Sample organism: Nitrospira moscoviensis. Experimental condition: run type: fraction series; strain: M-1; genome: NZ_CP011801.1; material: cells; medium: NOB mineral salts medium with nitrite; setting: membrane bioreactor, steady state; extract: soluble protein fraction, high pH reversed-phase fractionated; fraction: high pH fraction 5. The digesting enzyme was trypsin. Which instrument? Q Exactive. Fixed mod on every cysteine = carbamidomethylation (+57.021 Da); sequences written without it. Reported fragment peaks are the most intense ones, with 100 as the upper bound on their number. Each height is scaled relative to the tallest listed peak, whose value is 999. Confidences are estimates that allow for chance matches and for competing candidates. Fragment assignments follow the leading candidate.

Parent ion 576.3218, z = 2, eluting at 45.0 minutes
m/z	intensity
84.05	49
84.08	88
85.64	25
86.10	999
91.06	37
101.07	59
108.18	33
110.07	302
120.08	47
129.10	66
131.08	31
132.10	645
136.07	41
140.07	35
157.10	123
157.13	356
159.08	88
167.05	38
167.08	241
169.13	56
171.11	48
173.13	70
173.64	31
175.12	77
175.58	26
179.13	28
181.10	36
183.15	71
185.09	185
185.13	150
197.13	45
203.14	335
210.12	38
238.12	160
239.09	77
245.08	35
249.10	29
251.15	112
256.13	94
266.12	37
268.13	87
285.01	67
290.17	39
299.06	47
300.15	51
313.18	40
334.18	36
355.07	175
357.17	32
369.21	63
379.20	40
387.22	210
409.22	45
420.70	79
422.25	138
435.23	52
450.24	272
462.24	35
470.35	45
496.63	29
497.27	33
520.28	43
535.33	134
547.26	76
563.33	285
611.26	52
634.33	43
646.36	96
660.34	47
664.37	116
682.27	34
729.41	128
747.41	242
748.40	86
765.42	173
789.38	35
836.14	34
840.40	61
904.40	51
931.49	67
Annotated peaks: y1 (132.10) | y2 (203.14) | y3 (290.17) | y4 (387.22) | b2 (185.13) | b3 (313.18) | b4 (450.24) | b5 (563.33) | b6 (664.37) | b7 (765.42) | y4-H2O (369.21) | b6-H2O (646.36) | b7-H2O (747.41) | b9-H2O (931.49) | a2 (157.13) | a4 (422.25) | a5 (535.33) | int SA-CO (131.08) | int PS-CO (157.10) | int SA (159.08) | int PS-H2O (167.08) | int PS (185.09) | int PSA-H2O (238.12) | int HL (251.15) | int PSA (256.13) | int QH (266.12) | int TTP (300.15) | int TPSA (357.17) | int IQH (379.20) | Imm-Q-NH3 (84.05) | Imm-L/I (86.10) | Imm-Q (101.07) | Imm-H (110.07)
Suggested sequence: AIQHLTTPSAL
Probability correct: 99%
Next best: nothing close
Mass error: -4.8 ppm | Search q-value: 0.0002 | Order taken from the database: A1-I2